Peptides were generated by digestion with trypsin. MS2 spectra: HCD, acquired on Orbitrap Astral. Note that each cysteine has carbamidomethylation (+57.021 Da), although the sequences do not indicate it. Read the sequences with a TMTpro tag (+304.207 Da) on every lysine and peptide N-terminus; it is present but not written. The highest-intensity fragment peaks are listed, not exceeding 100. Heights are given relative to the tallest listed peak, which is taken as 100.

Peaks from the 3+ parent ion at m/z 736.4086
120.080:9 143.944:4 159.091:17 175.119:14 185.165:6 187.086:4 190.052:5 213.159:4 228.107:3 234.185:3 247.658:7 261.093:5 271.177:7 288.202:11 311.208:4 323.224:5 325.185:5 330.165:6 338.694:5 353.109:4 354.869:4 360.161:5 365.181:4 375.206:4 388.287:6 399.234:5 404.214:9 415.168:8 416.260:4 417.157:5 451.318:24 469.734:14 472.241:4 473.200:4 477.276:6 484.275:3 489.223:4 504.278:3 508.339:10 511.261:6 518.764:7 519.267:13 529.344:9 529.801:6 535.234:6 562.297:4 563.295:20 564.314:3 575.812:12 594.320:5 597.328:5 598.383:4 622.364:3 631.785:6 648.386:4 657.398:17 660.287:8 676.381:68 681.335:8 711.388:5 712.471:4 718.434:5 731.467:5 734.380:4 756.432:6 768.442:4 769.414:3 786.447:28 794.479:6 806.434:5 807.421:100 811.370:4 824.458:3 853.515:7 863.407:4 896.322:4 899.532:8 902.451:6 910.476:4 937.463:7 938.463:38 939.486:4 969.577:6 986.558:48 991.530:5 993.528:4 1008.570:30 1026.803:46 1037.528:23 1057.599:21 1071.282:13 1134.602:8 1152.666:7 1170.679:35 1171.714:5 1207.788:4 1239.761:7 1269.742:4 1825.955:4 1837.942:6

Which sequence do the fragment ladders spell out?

Since the precursor at m/z 736.4086 has charge 3+, its neutral mass is 2206.204 Da.

y ladder as read from the C-terminus, with water plus a proton (19.018) as the base:
y1 175.119: +156.101 = R
y2 288.202: +113.083 = L/I
y3 416.260: +128.058 = Q
y4 529.344: +113.084 = L/I
y5 657.398: +128.054 = Q
y6 786.447: +129.049 = E
y7 899.532: +113.085 = L/I
y8 986.558: +87.026 = S
y9 1057.599: +71.041 = A
y10 1170.679: +113.080 = L/I
y11 1269.742: +99.063 = V
Last y ion to whole peptide (MH+): 937.47 = a stretch of undetermined residues

b series, reading in from the N-terminus, initial value a proton (1.007):
b2 563.295: +562.288 = tentatively E + E, after taking off the terminal +304.21
b3 676.381: +113.086 = L/I
b4 807.421: +131.040 = M
b5 938.463: +131.042 = M
b6 1037.528: +99.065 = V

Result: [562.288]LMMVLASLEQLQLR, incomplete where a mass is shown. Any L could be I.

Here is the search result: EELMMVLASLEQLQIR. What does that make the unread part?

[TMTpro]-EE accounts for the 562.288 gap (calc. 562.292).
Whole peptide: calculated 2206.203 Da, measured 2206.204.

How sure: 99%
Interpreted peaks:
175.119 → y1
185.165 → int VL-CO
213.159 → int VL
271.177 → y2-NH3
288.202 → y2
330.165 → int SLE
399.234 → y3-NH3
416.260 → y3
484.275 → int LEQL
529.344 → y4
563.295 → b2
648.386 → a3
657.398 → y5
676.381 → b3
768.442 → y6-H2O
769.414 → y6-NH3
786.447 → y6
807.421 → b4
899.532 → y7
938.463 → b5
986.558 → y8
1037.528 → b6
1057.599 → y9
1152.666 → y10-H2O
1170.679 → y10
1269.742 → y11